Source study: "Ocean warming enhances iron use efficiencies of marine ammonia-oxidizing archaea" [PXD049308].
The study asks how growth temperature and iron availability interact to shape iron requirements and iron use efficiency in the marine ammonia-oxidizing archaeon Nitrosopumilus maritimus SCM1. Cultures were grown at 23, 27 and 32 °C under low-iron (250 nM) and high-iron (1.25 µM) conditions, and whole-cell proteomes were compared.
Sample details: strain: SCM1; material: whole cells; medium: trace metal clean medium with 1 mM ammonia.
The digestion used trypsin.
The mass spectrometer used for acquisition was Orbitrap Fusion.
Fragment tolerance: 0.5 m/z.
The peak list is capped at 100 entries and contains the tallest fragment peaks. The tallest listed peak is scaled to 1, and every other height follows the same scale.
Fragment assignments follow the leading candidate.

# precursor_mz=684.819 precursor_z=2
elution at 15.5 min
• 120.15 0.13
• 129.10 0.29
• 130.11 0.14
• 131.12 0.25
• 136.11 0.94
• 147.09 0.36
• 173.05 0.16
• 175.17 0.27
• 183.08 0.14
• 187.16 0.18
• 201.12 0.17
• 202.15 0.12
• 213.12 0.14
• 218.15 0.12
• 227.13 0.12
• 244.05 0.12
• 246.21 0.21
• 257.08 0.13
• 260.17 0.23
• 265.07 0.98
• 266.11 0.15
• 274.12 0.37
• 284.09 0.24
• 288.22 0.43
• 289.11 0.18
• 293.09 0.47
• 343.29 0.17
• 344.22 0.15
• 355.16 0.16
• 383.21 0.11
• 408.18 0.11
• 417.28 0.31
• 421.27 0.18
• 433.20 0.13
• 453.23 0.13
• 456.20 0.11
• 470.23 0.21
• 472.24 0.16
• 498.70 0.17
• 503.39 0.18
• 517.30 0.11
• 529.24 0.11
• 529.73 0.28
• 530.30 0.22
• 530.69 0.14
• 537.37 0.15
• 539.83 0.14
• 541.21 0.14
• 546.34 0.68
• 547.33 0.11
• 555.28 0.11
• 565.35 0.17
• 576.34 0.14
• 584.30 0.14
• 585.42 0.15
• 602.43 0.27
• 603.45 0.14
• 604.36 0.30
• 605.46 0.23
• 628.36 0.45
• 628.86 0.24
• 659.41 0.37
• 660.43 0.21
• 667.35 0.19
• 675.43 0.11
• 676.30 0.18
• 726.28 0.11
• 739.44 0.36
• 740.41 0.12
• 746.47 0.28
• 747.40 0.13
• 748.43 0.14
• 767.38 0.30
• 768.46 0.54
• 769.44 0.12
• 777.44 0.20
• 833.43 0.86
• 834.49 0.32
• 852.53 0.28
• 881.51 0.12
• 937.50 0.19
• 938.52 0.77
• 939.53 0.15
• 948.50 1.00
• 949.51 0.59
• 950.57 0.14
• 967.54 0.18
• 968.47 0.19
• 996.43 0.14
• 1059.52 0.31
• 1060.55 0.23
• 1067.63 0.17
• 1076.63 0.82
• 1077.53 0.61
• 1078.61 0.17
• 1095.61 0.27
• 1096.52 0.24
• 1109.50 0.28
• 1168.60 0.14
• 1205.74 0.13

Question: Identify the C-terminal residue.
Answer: That is arginine (R).

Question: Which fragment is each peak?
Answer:
175.17,y1
288.22,y2
417.28,y3
546.34,y4
659.41,y5
746.47,y6
833.43,y7
948.50,y8
1076.63,y9
1205.74,y10
293.09,b2
421.27,b3
529.24,y4-NH3
265.07,a2
547.33,y4 M+1
660.43,y5 M+1
747.40,y6 M+1
834.49,y7 M+1
949.51,y8 M+1
1077.53,y9 M+1

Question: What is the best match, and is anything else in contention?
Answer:
1. YEQDSSLEEIR [99%]

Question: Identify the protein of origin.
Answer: Arginine--tRNA ligase (argS, A9A493), residues 208 to 218.

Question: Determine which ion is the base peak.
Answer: mz=948.50; ion=y8; description=the last 8 residues (DSSLEEIR), charge 1+